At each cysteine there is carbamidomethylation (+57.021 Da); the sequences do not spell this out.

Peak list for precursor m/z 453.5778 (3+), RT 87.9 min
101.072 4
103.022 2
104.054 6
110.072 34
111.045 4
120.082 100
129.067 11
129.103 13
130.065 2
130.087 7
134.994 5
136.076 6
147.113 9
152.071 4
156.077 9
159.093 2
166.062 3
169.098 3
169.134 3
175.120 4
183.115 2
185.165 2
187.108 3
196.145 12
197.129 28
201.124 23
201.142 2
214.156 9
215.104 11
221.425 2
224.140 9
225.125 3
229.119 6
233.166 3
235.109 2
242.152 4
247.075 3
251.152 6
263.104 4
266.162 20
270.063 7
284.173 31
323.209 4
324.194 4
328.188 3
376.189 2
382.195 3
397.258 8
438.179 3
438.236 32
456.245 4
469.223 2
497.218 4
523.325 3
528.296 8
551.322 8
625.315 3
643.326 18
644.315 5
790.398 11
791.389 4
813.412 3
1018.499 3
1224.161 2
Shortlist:
#1 QIVDLFDMIHK: firm
Chemical formula: C62H99N15O17S
Calculated mass: 1357.7064 Da
Mass error: +3.8 ppm
Matched intensity: 76%
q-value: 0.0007
From protein: Citrate (Re)-synthase (cimA, A0A2C9CFY0)
Residues: 77-87
Species: Kuenenia stuttgartiensis
Precursor neutral mass: 1357.712 Da
Order taken from the database: Q1-I2
Peak assignments:
101.072 → a1
104.054 → imm(M)
110.072 → imm(H)
120.082 → imm(F)
129.103 → y1-H2O
130.087 → y1-NH3
147.113 → y1
187.108 → internal-VD-CO
201.124 → internal-DL-CO
214.156 → a2
215.104 → internal-VD
224.140 → b2-H2O
225.125 → b2-NH3
229.119 → internal-DL
235.109 → internal-FD-CO
242.152 → b2
247.075 → internal-DM
251.152 → internal-IH
263.104 → internal-FD
266.162 → y2-H2O
284.173 → y2
323.209 → b3-H2O
324.194 → b3-NH3
328.188 → internal-IVD
376.189 → internal-DLF
382.195 → internal-MIH
397.258 → y3
438.236 → b4-H2O
456.245 → b4
497.218 → internal-DMIH
528.296 → y4
551.322 → b5-H2O
625.315 → y5-H2O
643.326 → y5
790.398 → y6
813.412 → b7-H2O
1018.499 → y8

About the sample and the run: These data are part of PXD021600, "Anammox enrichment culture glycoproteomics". Species listed for the study: Candidatus Kuenenia stuttgartensis and Candidatus Brocadia sapporoensis. Sample details: material: enrichment culture biomass. Proteolysis: trypsin. Instrument = Q Exactive; fragmentation = HCD.